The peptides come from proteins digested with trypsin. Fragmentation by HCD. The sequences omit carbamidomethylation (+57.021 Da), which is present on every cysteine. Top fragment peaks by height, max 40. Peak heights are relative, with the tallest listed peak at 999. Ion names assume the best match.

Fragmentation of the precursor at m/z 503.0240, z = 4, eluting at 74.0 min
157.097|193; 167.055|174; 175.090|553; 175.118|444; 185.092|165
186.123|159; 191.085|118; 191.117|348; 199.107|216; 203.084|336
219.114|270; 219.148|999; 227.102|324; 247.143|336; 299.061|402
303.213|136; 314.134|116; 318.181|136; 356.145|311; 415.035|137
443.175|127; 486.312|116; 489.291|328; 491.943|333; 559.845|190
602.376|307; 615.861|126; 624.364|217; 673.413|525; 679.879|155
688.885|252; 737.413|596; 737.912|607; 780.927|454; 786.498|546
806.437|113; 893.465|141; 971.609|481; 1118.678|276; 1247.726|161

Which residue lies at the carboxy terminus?
Arginine, R.

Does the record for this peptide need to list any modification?
No modifications to list.

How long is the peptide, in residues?
Number of residues: 17.

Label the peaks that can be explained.
157.10: int SP-CO, 175.09: int AM-CO, 175.12: y1+, 185.09: int SP, 186.12: int GK, 191.12: int FA-CO, 199.11: int PE-CO, 203.08: int AM, 219.11: int FA, 219.15: a2+, 227.10: int PE, 247.14: b2+, 303.21: y2+, 314.13: int SPE, 318.18: b3+, 356.15: int PEE, 443.18: int SPEE, 486.31: y8++, 489.29: y3+, 491.94: y12+++, 559.85: y9++, 602.38: y4+, 624.36: y10++, 673.41: y5+, 679.88: y11-H2O++, 688.89: y11++, 737.41: y12++, 737.91: y12++ isotope, 780.93: y13++, 786.50: y6+, 971.61: y8+, 1118.68: y9+, 1247.73: y10+

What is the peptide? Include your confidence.
VFAMSPEEFGKLALWKR
Estimated confidence: 99%
Alternative assignments: -